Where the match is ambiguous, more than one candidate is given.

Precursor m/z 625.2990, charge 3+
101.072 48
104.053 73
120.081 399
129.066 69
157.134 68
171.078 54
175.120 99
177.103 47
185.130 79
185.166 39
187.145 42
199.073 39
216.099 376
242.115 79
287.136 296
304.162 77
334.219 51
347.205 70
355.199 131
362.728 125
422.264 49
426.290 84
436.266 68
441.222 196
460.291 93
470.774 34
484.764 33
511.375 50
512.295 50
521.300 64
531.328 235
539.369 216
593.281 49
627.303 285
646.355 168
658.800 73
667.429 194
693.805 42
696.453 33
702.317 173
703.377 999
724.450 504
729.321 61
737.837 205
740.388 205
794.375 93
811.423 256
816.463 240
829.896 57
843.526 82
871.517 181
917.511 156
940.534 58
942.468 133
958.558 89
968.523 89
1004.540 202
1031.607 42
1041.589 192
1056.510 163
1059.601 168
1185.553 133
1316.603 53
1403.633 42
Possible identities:
- TNALASMENMALWHER 99%
Calculated monoisotopic mass: 1872.8611 Da
Bond coverage: 14 of 15
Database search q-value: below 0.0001
Species: Nitratidesulfovibrio vulgaris
Precursor neutral mass: 1872.875 Da
Fragment ions: 104.053: imm M; 175.120: y1+; 199.073: b2-NH3+; 216.099: b2+; 287.136: b3+; 304.162: y2+; 441.222: y3+; 593.281: y9++; 627.303: y4+; 658.800: y10++; 693.805: y11-NH3++; 702.317: y11++; 729.321: y12-NH3++; 737.837: y12++; 740.388: y5+; 794.375: y13++; 811.423: y6+; 829.896: y14++; 942.468: y7+; 1056.510: y8+; 1185.553: y9+; 1316.603: y10+; 1403.633: y11+
Probably mixed in: RVLGIQGFSTLGDALTAR, 3+, precursor 625.69. Ions: 347.205: y3+; 460.291: y4+; 531.328: y5+; 539.369: b5+; 646.355: y6+; 667.429: b6+; 703.377: y7+; 724.450: b7+; 816.463: y8+; 871.517: b8+; 917.511: y9+; 958.558: b9+; 1004.540: y10+; 1059.601: b10+

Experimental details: Species listed for the study: Nitratidesulfovibrio vulgaris str. Hildenborough and Methanococcus maripaludis S2. Experimental condition: material: whole cells; medium: CCMA medium, anaerobic, 37 °C; time: stationary phase. Proteins were cut into peptides with trypsin. The peptide ions were fragmented by HCD; the mass spectrometer was Orbitrap Exploris 480.